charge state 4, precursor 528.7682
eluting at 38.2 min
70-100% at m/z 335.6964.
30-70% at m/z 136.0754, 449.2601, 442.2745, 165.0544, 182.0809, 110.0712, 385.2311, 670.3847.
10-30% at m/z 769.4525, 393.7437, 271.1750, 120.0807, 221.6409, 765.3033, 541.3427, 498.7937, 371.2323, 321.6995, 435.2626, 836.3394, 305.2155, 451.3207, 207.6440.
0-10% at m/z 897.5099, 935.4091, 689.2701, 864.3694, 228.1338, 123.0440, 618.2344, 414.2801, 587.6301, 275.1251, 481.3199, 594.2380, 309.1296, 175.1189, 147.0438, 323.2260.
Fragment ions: 110.0712 H immonium, 120.0807 F immonium, 136.0754 Y immonium, 182.0809 y1, 221.6409 b1^2+, 228.1338 internal VQ, 271.1750 b2^2+, 275.1251 internal HH, 305.2155 whole tag, 309.1296 internal HGN, 335.6964 b3^2+, 385.2311 b4^2+, 414.2801 a1, 442.2745 b1, 449.2601 b5^2+, 498.7937 b6^2+, 541.3427 b2, 587.6301 b13^3+, 670.3847 b3, 769.4525 b4, 897.5099 b5
Peptide: [TMTpro]-HVEVQVFGDHHGNAVY
Confidence in the match: very high, 99%
Modifications: a TMTpro tag on the N-terminus
Calculated mass: 2111.0509 Da
Precursor mass error: -3.4 ppm
Backbone bonds with an ion: 8 of 15
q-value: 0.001
Protein: Methylcrotonoyl-CoA carboxylase subunit alpha, mitochondrial (MCCC1, Q96RQ3)
Location: 255-270
Taxon: Homo sapiens
Specificity: one end was not made by the enzyme
Stretches of unproven order: F7-N13, A14-V15

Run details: The material is from Homo sapiens. Sample details: material: cells. Digest: trypsin. Fragmentation by HCD.